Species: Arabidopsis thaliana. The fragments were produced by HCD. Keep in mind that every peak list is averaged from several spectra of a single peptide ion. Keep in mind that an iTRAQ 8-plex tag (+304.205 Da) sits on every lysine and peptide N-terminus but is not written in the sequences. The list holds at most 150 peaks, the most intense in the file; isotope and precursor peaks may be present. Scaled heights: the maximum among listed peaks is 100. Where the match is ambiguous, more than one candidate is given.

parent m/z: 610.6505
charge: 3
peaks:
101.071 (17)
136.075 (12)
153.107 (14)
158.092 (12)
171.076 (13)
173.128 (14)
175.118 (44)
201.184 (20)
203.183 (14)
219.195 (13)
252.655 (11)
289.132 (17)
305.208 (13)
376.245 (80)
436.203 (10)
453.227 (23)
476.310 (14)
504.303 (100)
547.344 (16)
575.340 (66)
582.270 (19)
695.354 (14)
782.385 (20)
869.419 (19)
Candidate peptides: {"AQALGDTSSLEFMR": "99%"}
PTMs: only the fixed ones | Elemental formula: C71[13C]7H128N21[15N]O26S | Intensity explained: 81% | Cleavages seen: 9 of 13 | Taxon: Arabidopsis thaliana | Order not shown by the fragments: L4-T7, F12-M13
Matched peaks: 504.303 [b2]; 376.245 [b1]; 575.340 [b3]; 175.118 [y1]; 453.227 [y3]; 782.385 [y6]; 582.270 [y4]; 869.419 [y7]; 101.071 [Q immonium]; 289.132 [y2-NH3]; 547.344 [a3]; 695.354 [y5]; 476.310 [a2]; 305.208 [cleaved tag]; 158.092 [y1-NH3]; 436.203 [y3-NH3]